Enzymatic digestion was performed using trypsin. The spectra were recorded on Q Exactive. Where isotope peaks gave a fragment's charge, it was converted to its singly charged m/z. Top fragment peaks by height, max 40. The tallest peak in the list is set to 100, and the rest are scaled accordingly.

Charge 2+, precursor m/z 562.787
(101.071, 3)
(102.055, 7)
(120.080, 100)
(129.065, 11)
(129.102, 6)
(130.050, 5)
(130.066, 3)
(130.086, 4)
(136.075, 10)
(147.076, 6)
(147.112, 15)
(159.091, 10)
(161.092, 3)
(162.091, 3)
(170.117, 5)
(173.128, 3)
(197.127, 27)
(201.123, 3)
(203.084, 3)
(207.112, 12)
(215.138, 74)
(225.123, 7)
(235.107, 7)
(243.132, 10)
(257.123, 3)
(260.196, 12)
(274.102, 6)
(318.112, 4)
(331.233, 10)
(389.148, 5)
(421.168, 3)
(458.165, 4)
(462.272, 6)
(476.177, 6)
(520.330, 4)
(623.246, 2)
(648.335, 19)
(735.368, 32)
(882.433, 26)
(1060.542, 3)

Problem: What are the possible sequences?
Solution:
#1 EIFSGEMALK, probability 99%

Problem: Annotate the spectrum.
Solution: 147.112 is y(1), 260.196 is y(2), 331.233 is y(3), 462.272 is y(4), 648.335 is y(6), 735.368 is y(7), 882.433 is y(8), 243.132 is b(2), 129.102 is y(1)-H2O, 130.086 is y(1)-NH3, 225.123 is b(2)-H2O, 102.055 is a(1), 215.138 is a(2), 203.084 is int. MA, 207.112 is int. FS-CO, 235.107 is int. FS, 274.102 is int. SGE, 318.112 is int. GEM, 389.148 is int. GEMA, 421.168 is int. FSGE, 120.080 is immonium F